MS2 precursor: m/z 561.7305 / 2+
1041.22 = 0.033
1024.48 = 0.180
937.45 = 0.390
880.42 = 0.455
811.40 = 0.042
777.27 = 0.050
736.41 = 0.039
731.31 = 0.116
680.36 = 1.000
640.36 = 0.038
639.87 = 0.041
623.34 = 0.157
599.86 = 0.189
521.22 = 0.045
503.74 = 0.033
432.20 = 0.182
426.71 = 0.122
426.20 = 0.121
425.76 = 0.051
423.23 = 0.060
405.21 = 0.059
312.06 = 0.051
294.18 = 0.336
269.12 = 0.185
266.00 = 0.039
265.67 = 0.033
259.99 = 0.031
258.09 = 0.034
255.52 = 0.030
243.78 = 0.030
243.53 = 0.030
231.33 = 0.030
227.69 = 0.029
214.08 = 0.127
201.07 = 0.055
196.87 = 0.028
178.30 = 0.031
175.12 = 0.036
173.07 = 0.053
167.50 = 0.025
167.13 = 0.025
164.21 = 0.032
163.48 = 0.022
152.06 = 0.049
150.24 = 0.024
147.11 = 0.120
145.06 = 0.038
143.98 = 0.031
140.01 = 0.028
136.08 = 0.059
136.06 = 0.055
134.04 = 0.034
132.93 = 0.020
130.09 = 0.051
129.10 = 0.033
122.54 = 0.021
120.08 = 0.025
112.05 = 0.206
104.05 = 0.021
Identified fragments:
* 147.11 = y1
* 294.18 = y2
* 423.23 = y3
* 623.34 = y5
* 680.36 = y6
* 811.40 = y7
* 145.06 = b2
* 312.06 = b3
* 129.10 = y1-H2O
* 130.09 = y1-NH3
* 405.21 = y3-H2O
* 880.42 = y8-H3PO4
* 937.45 = y9-H3PO4
* 214.08 = b3-H3PO4
* 731.31 = b8-H3PO4
* 104.05 = immonium M
* 120.08 = immonium F
Assignment: SGS[Phospho]MGSLEFK
Confidence: 0.98
PTMs: phosphorylation on S3
Theoretical neutral mass: 1121.4464 Da
Precursor error: +0.0 ppm
Matched intensity: 56%
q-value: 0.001
Protein's organism: Exaiptasia diaphana
Residues whose order the peaks leave open: S1-G2, S6-L7

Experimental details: The origin of the sample is Exaiptasia diaphana. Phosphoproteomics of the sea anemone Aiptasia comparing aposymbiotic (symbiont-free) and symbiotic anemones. The digest was prepared with trypsin. Fragments with a clear isotope pattern were recalculated as singly charged ions.